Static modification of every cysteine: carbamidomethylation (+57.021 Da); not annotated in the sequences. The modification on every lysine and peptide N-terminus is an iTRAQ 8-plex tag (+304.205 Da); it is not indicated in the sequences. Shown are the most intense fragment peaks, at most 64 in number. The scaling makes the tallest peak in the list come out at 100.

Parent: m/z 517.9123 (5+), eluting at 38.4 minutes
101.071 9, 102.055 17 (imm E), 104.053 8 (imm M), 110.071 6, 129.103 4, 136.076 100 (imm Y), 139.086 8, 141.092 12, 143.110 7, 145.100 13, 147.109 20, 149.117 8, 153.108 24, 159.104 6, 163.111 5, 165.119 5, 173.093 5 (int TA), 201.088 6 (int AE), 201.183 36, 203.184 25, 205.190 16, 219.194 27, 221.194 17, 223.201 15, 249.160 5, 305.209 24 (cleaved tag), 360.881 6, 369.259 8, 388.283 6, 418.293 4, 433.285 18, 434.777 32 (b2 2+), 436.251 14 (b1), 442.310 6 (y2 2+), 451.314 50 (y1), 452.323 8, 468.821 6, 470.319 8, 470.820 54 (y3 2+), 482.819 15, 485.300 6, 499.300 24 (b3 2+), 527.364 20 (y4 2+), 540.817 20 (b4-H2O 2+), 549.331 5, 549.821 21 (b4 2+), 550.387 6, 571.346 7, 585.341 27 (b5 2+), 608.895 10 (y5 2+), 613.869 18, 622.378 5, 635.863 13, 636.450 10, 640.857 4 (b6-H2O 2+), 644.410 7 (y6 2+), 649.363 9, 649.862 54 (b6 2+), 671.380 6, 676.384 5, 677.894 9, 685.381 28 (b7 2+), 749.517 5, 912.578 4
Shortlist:
1. MKETAEAYLGKK, 99%
Modifications: only the fixed ones
Theoretical neutral mass: 2584.5333 Da
Error: -3.2 ppm
Bond coverage: 11 of 11
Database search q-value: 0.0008
Taxon: Capra hircus
Stretches of unproven order: none

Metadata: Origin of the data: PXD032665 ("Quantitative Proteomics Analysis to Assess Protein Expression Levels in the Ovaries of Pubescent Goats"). Sample source (organism): Capra hircus. Experimental condition: strain: Anhui white goat; material: ovary; itraq mix: prepubertal and pubertal ovaries. Protein digestion was performed with trypsin. Instrument | Q Exactive HF.